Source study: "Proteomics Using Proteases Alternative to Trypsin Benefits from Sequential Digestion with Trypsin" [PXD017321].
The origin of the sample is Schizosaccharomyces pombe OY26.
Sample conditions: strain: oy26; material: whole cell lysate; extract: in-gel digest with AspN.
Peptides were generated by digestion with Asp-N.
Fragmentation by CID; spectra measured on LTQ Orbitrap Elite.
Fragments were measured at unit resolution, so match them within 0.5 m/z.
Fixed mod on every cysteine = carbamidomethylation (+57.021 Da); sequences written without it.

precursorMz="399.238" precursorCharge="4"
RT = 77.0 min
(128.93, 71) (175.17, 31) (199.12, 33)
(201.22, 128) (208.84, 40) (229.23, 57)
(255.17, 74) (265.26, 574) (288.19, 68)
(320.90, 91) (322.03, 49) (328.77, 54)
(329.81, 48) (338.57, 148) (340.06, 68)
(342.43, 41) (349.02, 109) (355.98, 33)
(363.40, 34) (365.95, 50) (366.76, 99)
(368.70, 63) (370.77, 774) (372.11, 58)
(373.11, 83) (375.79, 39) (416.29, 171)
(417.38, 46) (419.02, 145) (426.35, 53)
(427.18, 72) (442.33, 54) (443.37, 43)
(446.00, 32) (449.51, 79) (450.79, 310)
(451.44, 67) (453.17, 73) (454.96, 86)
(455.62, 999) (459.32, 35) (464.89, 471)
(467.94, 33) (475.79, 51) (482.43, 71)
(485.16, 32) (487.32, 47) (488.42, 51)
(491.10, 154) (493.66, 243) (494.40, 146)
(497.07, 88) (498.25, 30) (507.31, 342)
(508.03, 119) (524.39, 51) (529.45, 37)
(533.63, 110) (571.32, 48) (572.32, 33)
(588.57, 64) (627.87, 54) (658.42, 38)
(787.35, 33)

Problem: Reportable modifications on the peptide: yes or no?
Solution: The answer is no.

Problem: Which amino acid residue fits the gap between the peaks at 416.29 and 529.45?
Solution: A gap of 113.16 fits leucine or isoleucine (L/I), residue mass 113.08.

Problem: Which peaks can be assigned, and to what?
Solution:
* 288.19 = y2
* 416.29 = y3
* 529.45 = y4
* 265.26 = y4²⁺
* 658.42 = y5
* 787.35 = y6
* 450.79 = y7²⁺
* 507.31 = y8²⁺
* 571.32 = y9²⁺
* 627.87 = y10²⁺
* 419.02 = y10³⁺
* 464.89 = y11³⁺
* 493.66 = y12³⁺
* 340.06 = b3
* 453.17 = b4
* 533.63 = b9²⁺
* 175.17 = a2
* 338.57 = y8³⁺ or b6-H2O²⁺
* 417.38 = y3+i

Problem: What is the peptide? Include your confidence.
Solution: DSHIKLIEELKRL (very strong, 99%)

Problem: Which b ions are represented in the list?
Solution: b3, b4 and b9.

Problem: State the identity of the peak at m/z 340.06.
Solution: That's b3 at m/z 340.06, in other words the first 3 residues (DSH), charge 1+.